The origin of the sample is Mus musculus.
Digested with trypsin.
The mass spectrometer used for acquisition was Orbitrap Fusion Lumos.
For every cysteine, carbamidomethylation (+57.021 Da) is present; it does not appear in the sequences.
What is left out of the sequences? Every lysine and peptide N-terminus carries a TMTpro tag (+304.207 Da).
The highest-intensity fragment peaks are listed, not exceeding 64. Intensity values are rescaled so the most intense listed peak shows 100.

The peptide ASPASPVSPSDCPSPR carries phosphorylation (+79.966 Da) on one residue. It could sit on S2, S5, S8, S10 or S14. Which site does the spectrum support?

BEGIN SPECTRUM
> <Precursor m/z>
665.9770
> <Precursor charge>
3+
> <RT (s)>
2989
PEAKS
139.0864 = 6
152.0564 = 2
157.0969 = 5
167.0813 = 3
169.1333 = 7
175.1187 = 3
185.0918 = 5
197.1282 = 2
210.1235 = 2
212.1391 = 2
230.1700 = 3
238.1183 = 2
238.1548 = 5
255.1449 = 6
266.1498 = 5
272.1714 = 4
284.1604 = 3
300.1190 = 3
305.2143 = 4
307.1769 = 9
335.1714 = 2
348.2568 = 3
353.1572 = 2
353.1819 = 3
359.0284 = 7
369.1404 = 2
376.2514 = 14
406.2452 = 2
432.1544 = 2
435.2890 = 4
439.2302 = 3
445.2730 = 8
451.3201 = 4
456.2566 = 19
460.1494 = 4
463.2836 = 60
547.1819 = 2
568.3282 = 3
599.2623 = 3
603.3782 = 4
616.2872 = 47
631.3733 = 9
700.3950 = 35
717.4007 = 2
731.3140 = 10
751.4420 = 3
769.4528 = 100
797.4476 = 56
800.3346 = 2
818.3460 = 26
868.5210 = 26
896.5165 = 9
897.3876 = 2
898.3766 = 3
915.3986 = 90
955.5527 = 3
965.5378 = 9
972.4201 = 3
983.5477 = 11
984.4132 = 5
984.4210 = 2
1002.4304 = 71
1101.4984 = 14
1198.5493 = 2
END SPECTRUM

S5 accounts for b2 at 463.2836 and b4 at 631.3733, which S2 cannot do. What is seen for y9 at 1002.4304, y10 at 1101.4984 and y11 at 1198.5493 fits S5 and does not fit S8. Compatible with y7 at 818.3460, y8 at 915.3986 and y9 at 1002.4304: S5. Not compatible: S10. Modified at S5: ASPAS[Phospho]PVSPSDCPSPR.

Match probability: 99%
Fragment assignments:
157.0969 → int SP-28
167.0813 → int SP-18
169.1333 → int PV-28
175.1187 → y1
185.0918 → int SP
197.1282 → int PV
255.1449 → y2-17
266.1498 → int PVS-18
272.1714 → y2
284.1604 → int PVS
300.1190 → int PSD
305.2143 → intact tag
348.2568 → a1
376.2514 → b1
435.2890 → a2
439.2302 → y4-17
445.2730 → b2-18
456.2566 → y4
460.1494 → int PSDC
463.2836 → b2
599.2623 → y5-17
603.3782 → a4
616.2872 → y5
631.3733 → b4
700.3950 → b5-98
731.3140 → y6
797.4476 → b6-98
800.3346 → y7-18
818.3460 → y7
896.5165 → b7-98
897.3876 → y8-18
898.3766 → y8-17
915.3986 → y8
983.5477 → b8-98
984.4210 → y9-18
1002.4304 → y9
1101.4984 → y10
1198.5493 → y11